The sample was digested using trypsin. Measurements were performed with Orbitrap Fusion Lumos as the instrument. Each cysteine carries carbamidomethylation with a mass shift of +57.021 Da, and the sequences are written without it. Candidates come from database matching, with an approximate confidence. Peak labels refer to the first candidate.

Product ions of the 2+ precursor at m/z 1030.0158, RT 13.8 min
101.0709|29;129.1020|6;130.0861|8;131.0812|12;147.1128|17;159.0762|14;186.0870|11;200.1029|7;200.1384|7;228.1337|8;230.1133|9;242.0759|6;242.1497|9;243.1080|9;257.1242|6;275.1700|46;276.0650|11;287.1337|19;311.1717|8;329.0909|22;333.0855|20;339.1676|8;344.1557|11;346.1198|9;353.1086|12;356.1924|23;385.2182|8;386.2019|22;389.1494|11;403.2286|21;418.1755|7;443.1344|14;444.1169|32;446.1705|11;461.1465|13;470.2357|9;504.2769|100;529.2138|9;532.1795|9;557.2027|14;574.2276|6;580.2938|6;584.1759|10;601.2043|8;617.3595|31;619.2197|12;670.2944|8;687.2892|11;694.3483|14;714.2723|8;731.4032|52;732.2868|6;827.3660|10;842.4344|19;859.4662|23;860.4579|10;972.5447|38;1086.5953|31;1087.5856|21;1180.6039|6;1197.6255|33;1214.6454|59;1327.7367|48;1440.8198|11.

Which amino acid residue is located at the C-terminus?
Lysine (K)

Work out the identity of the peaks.
147.1128 is y1, 275.1700 is y3, 403.2286 is y4, 504.2769 is y5, 617.3595 is y6, 731.4032 is y7, 859.4662 is y8, 972.5447 is y9, 1086.5953 is y10, 1214.6454 is y11, 1327.7367 is y12, 1440.8198 is y13, 159.0762 is b2, 287.1337 is b3, 344.1557 is b4, 619.2197 is b6, 732.2868 is b7, 129.1020 is y1-H2O, 130.0861 is y1-NH3, 200.1384 is y2-H2O, 385.2182 is y4-H2O, 386.2019 is y4-NH3, 842.4344 is y8-NH3, 1197.6255 is y11-NH3, 601.2043 is b6-H2O, 827.3660 is b8-H2O, 131.0812 is a2, 186.0870 is internal-QG, 200.1029 is internal-AQ, 228.1337 is internal-NL, 230.1133 is internal-TQ, 242.1497 is internal-LQ, 243.1080 is internal-QN, 257.1242 is internal-AQG, 276.0650 is internal-CD, 333.0855 is internal-GCD, 346.1198 is internal-QGC, 356.1924 is internal-LQN, 389.1494 is internal-CDL, 446.1705 is internal-GCDL, 461.1465 is internal-QGCD, 470.2357 is internal-NLQN, 101.0709 is immonium Q

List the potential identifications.
SAQGCDLLQNLQNITQGAK (99%)

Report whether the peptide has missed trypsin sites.
None present.